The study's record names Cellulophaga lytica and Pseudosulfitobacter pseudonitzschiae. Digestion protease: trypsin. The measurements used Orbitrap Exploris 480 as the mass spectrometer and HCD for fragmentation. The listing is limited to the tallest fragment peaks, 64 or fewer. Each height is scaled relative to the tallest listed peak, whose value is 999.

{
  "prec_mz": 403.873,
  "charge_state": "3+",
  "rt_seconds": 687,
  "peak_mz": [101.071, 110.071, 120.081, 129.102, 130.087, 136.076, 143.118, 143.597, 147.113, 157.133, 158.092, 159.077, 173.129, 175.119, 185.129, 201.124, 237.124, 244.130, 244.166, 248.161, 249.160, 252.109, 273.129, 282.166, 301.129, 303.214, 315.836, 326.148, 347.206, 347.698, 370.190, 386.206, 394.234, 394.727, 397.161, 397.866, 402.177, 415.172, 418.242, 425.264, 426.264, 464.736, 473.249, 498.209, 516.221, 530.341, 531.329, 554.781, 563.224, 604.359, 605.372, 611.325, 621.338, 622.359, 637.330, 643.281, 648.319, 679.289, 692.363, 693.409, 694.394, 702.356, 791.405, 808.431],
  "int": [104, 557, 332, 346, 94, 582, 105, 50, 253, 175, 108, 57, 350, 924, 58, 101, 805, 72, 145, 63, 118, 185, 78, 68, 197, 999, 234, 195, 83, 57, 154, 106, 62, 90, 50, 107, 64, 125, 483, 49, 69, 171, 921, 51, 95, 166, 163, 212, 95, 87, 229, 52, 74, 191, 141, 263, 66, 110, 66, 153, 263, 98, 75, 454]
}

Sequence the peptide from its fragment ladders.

The neutral mass of the precursor (m/z 403.873, 3+) is 1208.597 Da.

For the y series, read from the C-terminus and start from water plus a proton (19.018):
y1 175.119: +156.101 = R
y2 303.214: +128.095 = K
y3 418.242: +115.028 = D
y4 531.329: +113.087 = L/I
y5 694.394: +163.065 = Y
y6 808.431: +114.037 = N
From: last y ion; to: whole peptide (MH+); difference: 401.17 = a stretch of undetermined residues

Stepping through the b ions from the N-terminus, beginning from a proton (1.007):
b? 402.177: +401.170 = a stretch of undetermined residues
b? 516.221: +114.044 = N
b? 679.289: +163.068 = Y

Putting the steps together: (401.170 Da)NYLDKR. This is not a full sequence. Read L as L or I.

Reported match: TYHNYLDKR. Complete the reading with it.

401.170 = TYH (calculated 401.170)
The peptide's calculated mass is 1208.594 Da.

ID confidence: 99%
Fragment matches: 303.214 -> y2+, 175.119 -> y1+, 473.249 -> y7++, 237.124 -> a2+, 136.076 -> imm Y, 110.071 -> imm H, 418.242 -> y3+, 808.431 -> y6+, 694.394 -> y5+, 315.836 -> y7+++, 554.781 -> y8++, 301.129 -> int. YH, 252.109 -> int. HN, 464.736 -> y7-NH3++, 531.329 -> y4+, 370.190 -> y8+++, 415.172 -> int. YHN, 679.289 -> b5+, 158.092 -> y1-NH3+, 397.866 -> p-H2O+++, 516.221 -> b4+, 791.405 -> y6-NH3+, 244.130 -> int. DK, 402.177 -> b3+, 347.698 -> y5++, 498.209 -> b4-H2O+, 143.597 -> y2-NH3++